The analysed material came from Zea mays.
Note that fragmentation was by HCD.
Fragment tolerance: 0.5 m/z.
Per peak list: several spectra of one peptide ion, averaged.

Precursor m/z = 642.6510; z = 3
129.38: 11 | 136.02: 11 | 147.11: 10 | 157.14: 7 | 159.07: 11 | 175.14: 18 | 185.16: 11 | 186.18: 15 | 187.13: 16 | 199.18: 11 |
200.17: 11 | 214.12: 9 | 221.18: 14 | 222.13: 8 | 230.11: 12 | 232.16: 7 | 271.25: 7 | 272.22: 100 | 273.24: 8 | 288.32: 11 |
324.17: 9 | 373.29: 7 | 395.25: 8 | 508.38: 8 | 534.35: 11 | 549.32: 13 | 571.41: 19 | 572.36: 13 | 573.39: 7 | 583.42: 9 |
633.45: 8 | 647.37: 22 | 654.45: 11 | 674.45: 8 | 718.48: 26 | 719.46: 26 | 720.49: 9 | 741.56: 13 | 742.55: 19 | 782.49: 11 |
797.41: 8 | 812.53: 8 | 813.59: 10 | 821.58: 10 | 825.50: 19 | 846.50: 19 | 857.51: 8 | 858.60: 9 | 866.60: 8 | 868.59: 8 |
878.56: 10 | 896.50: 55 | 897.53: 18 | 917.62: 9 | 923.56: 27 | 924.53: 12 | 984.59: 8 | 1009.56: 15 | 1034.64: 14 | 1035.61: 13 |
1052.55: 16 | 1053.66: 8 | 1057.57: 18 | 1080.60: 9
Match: VSHALSDDALAQALM(ox)DPR
Estimated probability: 99%
Lower-ranked matches: nothing close
PTMs: oxidation on M15
Chemical formula: C80H132N24O29S
Monoisotopic mass: 1924.9313 Da
Intensity explained: 42%
Order not shown by the fragments: V1-S2, S6-D8, M15-D16
Identified fragments:
272.22 → y2
896.50 → b9
718.48 → y6
647.37 → y5
846.50 → y7
825.50 → b8
175.14 → y1
897.53 → b9 isotope
187.13 → b2
1009.56 → b10
534.35 → y4
917.62 → y8
1080.60 → b11
324.17 → b3
797.41 → a8
508.38 → b5
395.25 → b4
157.14 → y1-H2O